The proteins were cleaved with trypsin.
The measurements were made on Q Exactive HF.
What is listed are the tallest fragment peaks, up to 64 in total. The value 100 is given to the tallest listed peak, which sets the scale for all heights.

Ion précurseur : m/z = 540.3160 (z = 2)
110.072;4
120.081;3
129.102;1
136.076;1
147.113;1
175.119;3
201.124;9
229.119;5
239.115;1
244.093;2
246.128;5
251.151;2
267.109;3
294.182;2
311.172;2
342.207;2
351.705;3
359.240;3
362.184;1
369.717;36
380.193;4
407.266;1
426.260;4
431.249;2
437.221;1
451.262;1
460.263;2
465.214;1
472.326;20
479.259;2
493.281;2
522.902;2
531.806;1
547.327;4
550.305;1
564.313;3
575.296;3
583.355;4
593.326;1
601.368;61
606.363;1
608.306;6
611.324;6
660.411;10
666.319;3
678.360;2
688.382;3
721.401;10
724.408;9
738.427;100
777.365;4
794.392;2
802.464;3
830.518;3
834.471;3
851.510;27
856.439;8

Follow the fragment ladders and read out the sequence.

A precursor at m/z 540.3160 with charge 2+ means a neutral mass of 1078.617 Da.

y series, C-terminal residue first, counted from water plus a proton (19.018):
y1 175.119: +156.101 = R
y3 359.240: +184.121 = a gap consistent with A + L/I
y4 472.326: +113.086 = L/I
y5 601.368: +129.042 = E
y6 738.427: +137.059 = H
y7 851.510: +113.083 = L/I
Beyond the last y ion, up to the whole peptide (MH+): 228.11 = a gap consistent with D + L/I, or E + V

From a start of one proton (1.007), the b ions read from the N-terminal end:
b2 229.119: +228.112 = a gap consistent with D + L/I, or E + V, or M + P
b4 479.259: +250.140 = a gap consistent with H + L/I
b5 608.306: +129.047 = E
b7 834.471: +226.165 = a mass that would fit L/I + L/I
End of the b ladder to MH+ - H2O: 227.14 = a gap consistent with A + R, or L/I + N, or Q + V

From b 834.471, y 359.240 and the neutral mass: 113.08 = L/I
From b 834.471, y 175.119 and the neutral mass: 71.04 = A

The steps fix <gap 228.112>LHELLAR, where a mass stands for residues that they leave open. Each L may be isoleucine.

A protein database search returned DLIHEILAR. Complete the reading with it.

- DL: calculated 228.111, observed 228.112
Its calculated mass is 1078.613 Da, and the precursor gives 1078.617.

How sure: 99%
Ions assigned:
* 175.119 = y1
* 359.240 = y3
* 472.326 = y4
* 601.368 = y5
* 738.427 = y6
* 369.717 = y6++
* 851.510 = y7
* 426.260 = y7++
* 229.119 = b2
* 479.259 = b4
* 608.306 = b5
* 834.471 = b7
* 583.355 = y5-H2O
* 201.124 = a2
* 531.806 = p-NH3++
* 239.115 = internal HE-CO
* 251.151 = internal IH
* 267.109 = internal HE
* 362.184 = internal IHE-H2O
* 380.193 = internal IHE
* 493.281 = internal LIHE
* 110.072 = immonium H
Looks chimeric with: ADGLLGM(+15.99)FLK (2+, m/z 540.79): y1 147.113, b3 244.093, y3 407.266, y5 611.324, y6 724.408